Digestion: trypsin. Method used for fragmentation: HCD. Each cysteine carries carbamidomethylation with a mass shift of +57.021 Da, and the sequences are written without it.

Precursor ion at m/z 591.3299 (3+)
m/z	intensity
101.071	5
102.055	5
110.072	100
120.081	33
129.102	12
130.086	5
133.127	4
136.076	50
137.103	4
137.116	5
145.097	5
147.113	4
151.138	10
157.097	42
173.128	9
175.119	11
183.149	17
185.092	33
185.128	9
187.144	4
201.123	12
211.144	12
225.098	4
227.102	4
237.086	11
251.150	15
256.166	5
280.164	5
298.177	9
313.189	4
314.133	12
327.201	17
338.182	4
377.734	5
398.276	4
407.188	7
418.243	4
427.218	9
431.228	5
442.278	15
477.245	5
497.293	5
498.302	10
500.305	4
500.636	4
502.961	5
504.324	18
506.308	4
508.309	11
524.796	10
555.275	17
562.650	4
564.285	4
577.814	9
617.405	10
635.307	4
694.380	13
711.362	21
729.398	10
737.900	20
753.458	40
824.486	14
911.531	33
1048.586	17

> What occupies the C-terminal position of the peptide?
It is arginine (R).

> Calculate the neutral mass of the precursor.
By the relation M = (m/z − 1.00728) × 3, M is 1770.968 Da.

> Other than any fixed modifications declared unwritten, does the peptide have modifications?
Negative.

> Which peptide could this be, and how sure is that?
SPISPELHSAPLTPVAR
P(correct): 0.99
Close rivals: none

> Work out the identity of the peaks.
| m/z | ion |
|---|---|
| 102.06 | Imm-E |
| 110.07 | Imm-H |
| 157.10 | a2+ |
| 173.13 | internal IS-CO |
| 175.12 | y1+ |
| 183.15 | internal PI-CO |
| 185.09 | b2+ |
| 201.12 | internal IS |
| 211.14 | internal PI |
| 225.10 | internal HS |
| 227.10 | internal PE |
| 251.15 | internal LH |
| 280.16 | b3-H2O+ |
| 298.18 | b3+ |
| 314.13 | internal SPE |
| 338.18 | internal LHS |
| 427.22 | internal ISPE |
| 431.23 | b8++ |
| 442.28 | y4+ |
| 477.25 | internal PELH |
| 508.31 | internal PLTPV |
| 524.80 | y10++ |
| 694.38 | y13++ |
| 729.40 | y14-NH3++ |
| 737.90 | y14++ |
| 753.46 | y7+ |
| 824.49 | y8+ |
| 911.53 | y9+ |
| 1048.59 | y10+ |

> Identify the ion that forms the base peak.
That peak, m/z 110.072, is Imm-H: the immonium ion of histidine.

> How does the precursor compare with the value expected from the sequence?
Calculated m/z: 591.3282; error: +2.8 ppm.

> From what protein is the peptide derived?
KAT8 regulatory NSL complex subunit 1 (KANSL1, Q7Z3B3), residues 991 to 1007.

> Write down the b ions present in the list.
b2, b3 and b8.